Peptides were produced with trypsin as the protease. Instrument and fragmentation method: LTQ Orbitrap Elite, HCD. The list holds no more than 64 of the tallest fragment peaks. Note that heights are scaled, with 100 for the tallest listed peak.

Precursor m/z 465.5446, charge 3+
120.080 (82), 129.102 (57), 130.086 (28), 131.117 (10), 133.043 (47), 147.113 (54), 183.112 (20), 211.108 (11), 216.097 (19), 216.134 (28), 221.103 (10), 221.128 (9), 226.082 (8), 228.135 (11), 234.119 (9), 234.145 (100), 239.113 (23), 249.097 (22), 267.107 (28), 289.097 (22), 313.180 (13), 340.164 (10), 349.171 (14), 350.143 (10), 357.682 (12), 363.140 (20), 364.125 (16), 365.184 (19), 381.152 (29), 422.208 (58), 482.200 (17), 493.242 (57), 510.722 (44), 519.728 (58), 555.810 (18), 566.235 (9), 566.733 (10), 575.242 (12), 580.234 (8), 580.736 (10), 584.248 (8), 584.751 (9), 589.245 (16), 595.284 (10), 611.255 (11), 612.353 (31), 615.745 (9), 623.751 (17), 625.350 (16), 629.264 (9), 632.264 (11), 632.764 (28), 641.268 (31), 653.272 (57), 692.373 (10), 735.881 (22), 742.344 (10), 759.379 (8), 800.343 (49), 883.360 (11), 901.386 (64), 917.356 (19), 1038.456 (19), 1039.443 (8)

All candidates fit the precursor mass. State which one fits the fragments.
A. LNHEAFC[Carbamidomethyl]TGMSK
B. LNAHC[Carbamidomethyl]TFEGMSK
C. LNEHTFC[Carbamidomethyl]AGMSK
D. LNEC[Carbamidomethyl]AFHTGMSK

LNEHTFC[Carbamidomethyl]AGMSK, choice C.

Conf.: 0.99
Assigned peaks: 120.080: immonium F, 129.102: y1-H2O, 130.086: y1-NH3, 133.043: immonium C(cam), 147.113: y1, 211.108: b2-NH3, 216.134: y2-H2O, 221.103: internal-HT-H2O, 228.135: b2, 234.145: y2, 239.113: internal-HT, 249.097: internal-EH-H2O, 267.107: internal-EH, 289.097: internal-C[Carbamidomethyl]AG, 363.140: internal-NEH-H2O, 365.184: y3, 381.152: internal-NEH, 422.208: y4, 482.200: internal-NEHT, 493.242: y5, 510.722: y9-H2O++, 519.728: y9++, 575.242: y10-H2O++, 584.248: y10++, 584.751: y10++ isotope, 595.284: b5, 615.745: b11-H2O++, 632.264: y11-H2O++, 632.764: y11-NH3++, 641.268: y11++, 653.272: y6, 742.344: b6, 800.343: y7, 901.386: y8, 1038.456: y9